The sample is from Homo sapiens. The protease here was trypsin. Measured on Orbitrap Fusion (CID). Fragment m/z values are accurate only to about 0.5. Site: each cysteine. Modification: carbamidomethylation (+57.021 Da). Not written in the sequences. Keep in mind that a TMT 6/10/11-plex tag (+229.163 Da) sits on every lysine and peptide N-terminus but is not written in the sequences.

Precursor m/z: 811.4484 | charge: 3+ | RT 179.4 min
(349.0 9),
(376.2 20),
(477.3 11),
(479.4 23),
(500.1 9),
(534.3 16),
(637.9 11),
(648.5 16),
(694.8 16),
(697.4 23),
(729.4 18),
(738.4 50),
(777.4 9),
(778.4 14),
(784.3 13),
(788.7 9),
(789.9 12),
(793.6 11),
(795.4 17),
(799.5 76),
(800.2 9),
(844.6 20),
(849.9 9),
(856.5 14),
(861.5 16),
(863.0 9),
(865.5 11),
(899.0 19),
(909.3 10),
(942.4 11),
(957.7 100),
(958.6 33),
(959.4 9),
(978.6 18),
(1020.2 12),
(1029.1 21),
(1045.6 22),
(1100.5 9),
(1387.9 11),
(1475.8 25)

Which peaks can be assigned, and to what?
376.2 y1+
477.3 y2+
479.4 b7++
534.3 y3+
637.9 b10++
648.5 y4+
694.8 b11++
697.4 b5+
777.4 y5-H2O+
778.4 y5-NH3+
795.4 y5+
844.6 b6+
957.7 b7+
958.6 y6+
959.4 y6+ 13C
978.6 b16++
1020.2 b17-H2O++
1029.1 b17++
1045.6 y7+
1387.9 b11+
1475.8 y11+

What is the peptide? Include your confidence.
SPGIIFIPGYLSYM[Oxidation]NGTK [secure, 99%]

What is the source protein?
Palmitoyl-protein thioesterase ABHD10, mitochondrial (ABHD10, Q9NUJ1), residues 75 to 92.

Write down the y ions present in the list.
y1, y2, y3, y4, y5, y6, y7 and y11.

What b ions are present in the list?
b5, b6, b7, b10, b11, b16 and b17.

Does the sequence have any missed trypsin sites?
No missed cleavages.